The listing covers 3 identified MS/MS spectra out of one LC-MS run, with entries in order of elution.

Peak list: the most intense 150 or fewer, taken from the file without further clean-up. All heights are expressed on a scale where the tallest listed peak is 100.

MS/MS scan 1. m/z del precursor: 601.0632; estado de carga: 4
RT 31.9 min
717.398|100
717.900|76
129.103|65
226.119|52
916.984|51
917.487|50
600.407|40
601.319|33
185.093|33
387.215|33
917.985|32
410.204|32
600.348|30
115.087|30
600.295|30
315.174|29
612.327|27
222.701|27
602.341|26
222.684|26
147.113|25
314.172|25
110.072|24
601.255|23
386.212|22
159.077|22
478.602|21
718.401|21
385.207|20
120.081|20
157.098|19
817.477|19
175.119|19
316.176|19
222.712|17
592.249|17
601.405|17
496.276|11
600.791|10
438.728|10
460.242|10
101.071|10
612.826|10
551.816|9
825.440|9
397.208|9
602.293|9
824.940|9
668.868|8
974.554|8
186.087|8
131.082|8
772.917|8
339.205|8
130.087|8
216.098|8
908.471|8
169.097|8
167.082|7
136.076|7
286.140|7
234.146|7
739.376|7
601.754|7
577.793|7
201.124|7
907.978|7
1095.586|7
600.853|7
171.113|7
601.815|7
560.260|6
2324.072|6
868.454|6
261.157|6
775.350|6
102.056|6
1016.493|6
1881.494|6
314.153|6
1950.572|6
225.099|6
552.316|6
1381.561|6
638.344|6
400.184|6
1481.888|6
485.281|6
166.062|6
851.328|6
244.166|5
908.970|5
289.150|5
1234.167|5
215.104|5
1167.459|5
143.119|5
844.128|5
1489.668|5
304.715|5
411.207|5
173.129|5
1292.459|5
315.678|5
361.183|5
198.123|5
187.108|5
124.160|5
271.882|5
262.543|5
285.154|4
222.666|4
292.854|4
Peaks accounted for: imm. Q at 101.071; imm. E at 102.056; imm. H at 110.072; y1-H2O+ at 129.103; y1-NH3+ at 130.087; a2+ at 131.082; y1+ at 147.113; b2+ at 159.077; y2+ at 234.146; int. QPL at 339.205; int. RQT at 386.212; int. QPSS at 400.184; int. PSPQ at 410.204; int. PSPQ 13C at 411.207; y4+ at 460.242; y12+++ at 478.602; y10++ at 612.327; y10++ 13C at 612.826; y11++ at 668.868; y12++ at 717.398; y12++ 13C at 717.900; y12++ 13C2 at 718.401; y13-NH3++ at 772.917; y14++ at 824.940; y14++ 13C at 825.440; y15++ at 868.454; y16-H2O++ at 907.978; y16-H2O++ 13C at 908.471; y16-H2O++ 13C2 at 908.970; y16++ at 916.984; y16++ 13C at 917.487; y16++ 13C2 at 917.985; y9+ at 1095.586
Rank 1: ASPSPQPSSQPLQIHRQTPESK selected as M+1
Posterior probability: 90%
Monoisotopic mass: 2399.2193 Da

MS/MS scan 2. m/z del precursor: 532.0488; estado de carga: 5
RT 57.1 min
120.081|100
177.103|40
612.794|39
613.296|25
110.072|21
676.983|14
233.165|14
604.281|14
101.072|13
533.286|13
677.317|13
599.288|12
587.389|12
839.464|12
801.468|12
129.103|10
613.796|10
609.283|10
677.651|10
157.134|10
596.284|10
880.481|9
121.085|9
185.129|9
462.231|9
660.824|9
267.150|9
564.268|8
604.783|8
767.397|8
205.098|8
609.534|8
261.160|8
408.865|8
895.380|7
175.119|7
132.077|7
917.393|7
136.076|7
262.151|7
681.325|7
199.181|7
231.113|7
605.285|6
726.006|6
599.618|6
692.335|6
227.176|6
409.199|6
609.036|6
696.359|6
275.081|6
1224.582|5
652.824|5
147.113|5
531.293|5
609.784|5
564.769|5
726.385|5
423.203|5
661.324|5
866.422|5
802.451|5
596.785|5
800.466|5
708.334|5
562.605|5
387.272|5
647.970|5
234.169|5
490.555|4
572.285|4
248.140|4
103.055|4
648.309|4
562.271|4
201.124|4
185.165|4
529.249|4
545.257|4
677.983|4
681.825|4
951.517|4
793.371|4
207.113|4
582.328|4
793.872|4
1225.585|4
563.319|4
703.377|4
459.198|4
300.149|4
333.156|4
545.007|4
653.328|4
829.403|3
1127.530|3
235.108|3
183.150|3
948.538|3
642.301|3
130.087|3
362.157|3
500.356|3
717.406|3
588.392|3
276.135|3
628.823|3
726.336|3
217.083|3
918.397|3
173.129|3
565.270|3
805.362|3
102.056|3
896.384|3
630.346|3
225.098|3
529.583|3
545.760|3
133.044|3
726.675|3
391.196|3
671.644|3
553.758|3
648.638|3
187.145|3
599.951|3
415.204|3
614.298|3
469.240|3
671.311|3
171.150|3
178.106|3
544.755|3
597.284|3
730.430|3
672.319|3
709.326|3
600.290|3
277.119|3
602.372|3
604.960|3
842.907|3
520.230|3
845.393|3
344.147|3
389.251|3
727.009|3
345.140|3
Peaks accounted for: imm. Q at 101.072; imm. E at 102.056; imm. H at 110.072; imm. F at 120.081; imm. F 13C at 121.085; imm. C(cam) at 133.044; int. IS-CO at 173.129; y1+ at 175.119; a2+ at 177.103; a2+ 13C at 178.106; int. IS at 201.124; b2+ at 205.098; int. FS-CO at 207.113; int. SE at 217.083; int. SH at 225.098; int. FS at 235.108; int. FQ-CO at 248.140; y2+ at 262.151; int. FQ at 276.135; y5++ at 300.149; b3+ at 333.156; int. SHH-H2O at 344.147; int. SEQ at 345.140; int. SHH at 362.157; y3+ at 391.196; y11+++ at 408.865; y11+++ 13C at 409.199; int. FQF at 423.203; y8++ at 459.198; y4+ at 462.231; y14+++ at 529.249; y14+++ 13C at 529.583; y15+++ at 562.271; y15+++ 13C at 562.605; y10++ at 564.268; y10++ 13C at 564.769; y10++ 13C2 at 565.270; y5+ at 599.288; y5+ 13C at 600.290; y11-NH3++ at 604.281; y11-NH3++ 13C at 604.783; y16+++ at 604.960; y11-NH3++ 13C2 at 605.285; y11++ at 612.794; y11++ 13C at 613.296; y11++ 13C2 at 613.796; y11++ 13C3 at 614.298; y17+++ at 647.970; y17+++ 13C at 648.309; y17+++ 13C2 at 648.638; y18+++ at 676.983; y18+++ 13C at 677.317; y18+++ 13C2 at 677.651; y18+++ 13C3 at 677.983; y12++ at 681.325; y12++ 13C at 681.825; y19+++ at 726.006; y19+++ 13C at 726.336; y19+++ 13C2 at 726.675; y19+++ 13C3 at 727.009; y14++ at 793.371; y14++ 13C at 793.872; y15++ at 842.907; y8+ at 917.393; y8+ 13C at 918.397; y10+ at 1127.530; y11+ at 1224.582; y11+ 13C at 1225.585
Rank 1: GFQFFSEQVSHHPPISAC[+57.0215]HAESR selected as M+1
Posterior probability: 90%
Monoisotopic mass: 2654.2085 Da

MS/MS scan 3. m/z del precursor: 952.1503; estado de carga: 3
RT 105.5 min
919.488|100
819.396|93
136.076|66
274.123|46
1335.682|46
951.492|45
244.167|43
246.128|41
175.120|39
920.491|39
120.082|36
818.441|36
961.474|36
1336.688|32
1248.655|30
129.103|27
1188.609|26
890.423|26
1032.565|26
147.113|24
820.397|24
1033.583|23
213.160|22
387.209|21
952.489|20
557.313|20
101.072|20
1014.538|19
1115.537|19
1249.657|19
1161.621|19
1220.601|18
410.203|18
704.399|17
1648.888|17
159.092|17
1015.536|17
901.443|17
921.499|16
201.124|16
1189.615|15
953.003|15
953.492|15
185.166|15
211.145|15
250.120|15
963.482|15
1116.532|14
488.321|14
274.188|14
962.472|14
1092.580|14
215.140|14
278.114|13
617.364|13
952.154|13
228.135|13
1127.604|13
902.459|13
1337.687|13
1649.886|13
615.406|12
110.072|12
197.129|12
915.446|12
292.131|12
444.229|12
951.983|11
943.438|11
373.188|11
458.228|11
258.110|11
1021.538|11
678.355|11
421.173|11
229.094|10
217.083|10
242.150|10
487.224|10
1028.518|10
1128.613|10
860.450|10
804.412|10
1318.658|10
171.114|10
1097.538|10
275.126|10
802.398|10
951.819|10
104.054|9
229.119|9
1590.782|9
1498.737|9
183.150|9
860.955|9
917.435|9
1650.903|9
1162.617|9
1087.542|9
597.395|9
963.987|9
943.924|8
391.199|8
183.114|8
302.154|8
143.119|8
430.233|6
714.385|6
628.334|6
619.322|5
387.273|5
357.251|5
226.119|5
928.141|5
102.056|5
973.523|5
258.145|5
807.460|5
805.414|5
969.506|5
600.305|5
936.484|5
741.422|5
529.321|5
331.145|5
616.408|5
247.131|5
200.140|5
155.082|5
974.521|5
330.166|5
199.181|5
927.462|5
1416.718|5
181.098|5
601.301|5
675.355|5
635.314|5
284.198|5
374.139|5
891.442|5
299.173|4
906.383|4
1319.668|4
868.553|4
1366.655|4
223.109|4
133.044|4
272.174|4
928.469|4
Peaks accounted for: imm. Q at 101.072; imm. E at 102.056; a1+ at 133.044; imm. Y at 136.076; y1+ at 175.120; a2+ at 246.128; a2+ 13C at 247.131; int. GLS at 258.145; b2+ at 274.123; y2+ at 274.188; b2+ 13C at 275.126; int. LLG at 284.198; int. LSE at 330.166; b3+ at 387.209; y3+ at 387.273; b4+ at 444.229; int. LSEQ at 458.228; y4+ at 488.321; a5+ at 529.321; b5+ at 557.313; y5+ at 617.364; y6+ at 704.399; y7+ at 818.441; b8+ at 901.443; y8-NH3+ at 902.459; y8+ at 919.488; y8+ 13C at 920.491; y8+ 13C2 at 921.499; precursor+++ at 951.819; precursor+++ 13C at 952.154; precursor+++ 13C2 at 952.489; b9+ at 1014.538; b9+ 13C at 1015.536; y9+ at 1032.565; y10+ at 1161.621; y10+ 13C at 1162.617; y11+ at 1248.655; y11+ 13C at 1249.657; y12-NH3+ at 1318.658; y12-NH3+ 13C at 1319.668; y12+ at 1335.682; y12+ 13C at 1336.688; y12+ 13C2 at 1337.687; y13+ at 1498.737
Rank 1: C[+57.0215]LLGLSEQLLNNYSSEITNSETLVR selected as M+1
Posterior probability: 90%
Monoisotopic mass: 2852.4226 Da

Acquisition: This sample is of Homo sapiens origin. Sample conditions: material: bladder tissue; method: LC-MS/MS, Q Exactive HF. Protein cleavage by trypsin. Ions fragmented via HCD.